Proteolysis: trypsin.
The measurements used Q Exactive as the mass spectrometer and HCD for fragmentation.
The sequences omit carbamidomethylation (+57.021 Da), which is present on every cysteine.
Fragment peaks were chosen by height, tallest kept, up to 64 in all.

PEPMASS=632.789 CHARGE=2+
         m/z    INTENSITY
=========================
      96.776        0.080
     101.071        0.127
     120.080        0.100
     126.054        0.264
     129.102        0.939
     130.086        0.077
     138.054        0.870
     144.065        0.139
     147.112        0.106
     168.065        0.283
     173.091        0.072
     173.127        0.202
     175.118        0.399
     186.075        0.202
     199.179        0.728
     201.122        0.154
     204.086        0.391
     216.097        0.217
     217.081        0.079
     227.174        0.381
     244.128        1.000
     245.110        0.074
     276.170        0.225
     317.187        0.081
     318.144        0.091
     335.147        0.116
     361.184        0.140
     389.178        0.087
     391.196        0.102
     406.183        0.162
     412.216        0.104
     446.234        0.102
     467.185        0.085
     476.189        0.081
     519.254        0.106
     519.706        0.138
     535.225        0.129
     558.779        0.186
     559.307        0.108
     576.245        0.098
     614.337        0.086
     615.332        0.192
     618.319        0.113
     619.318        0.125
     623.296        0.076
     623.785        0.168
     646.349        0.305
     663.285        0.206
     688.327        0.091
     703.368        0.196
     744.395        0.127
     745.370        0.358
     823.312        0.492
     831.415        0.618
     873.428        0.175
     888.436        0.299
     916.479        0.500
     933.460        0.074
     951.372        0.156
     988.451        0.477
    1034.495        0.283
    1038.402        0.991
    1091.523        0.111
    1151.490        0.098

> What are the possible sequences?
- ILSQCQEACR (prob. 0.99)

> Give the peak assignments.
101.071  imm(Q)
175.118  y1
199.179  a2
227.174  b2
335.147  y2
406.183  y3
467.185  y7-H2O++
476.189  y7++
519.706  y8++
535.225  y4
576.245  y9++
623.785  prec-H2O++
663.285  y5
823.312  y6
951.372  y7
1038.402  y8
1151.490  y9

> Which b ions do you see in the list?
b2.

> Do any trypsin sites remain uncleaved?
Count: 0.

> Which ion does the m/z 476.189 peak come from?
The peak at m/z 476.189 is y7++: the last 7 residues (QCQEACR), charge 2+.

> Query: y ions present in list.
y1, y2, y3, y4, y5, y6, y7, y8 and y9.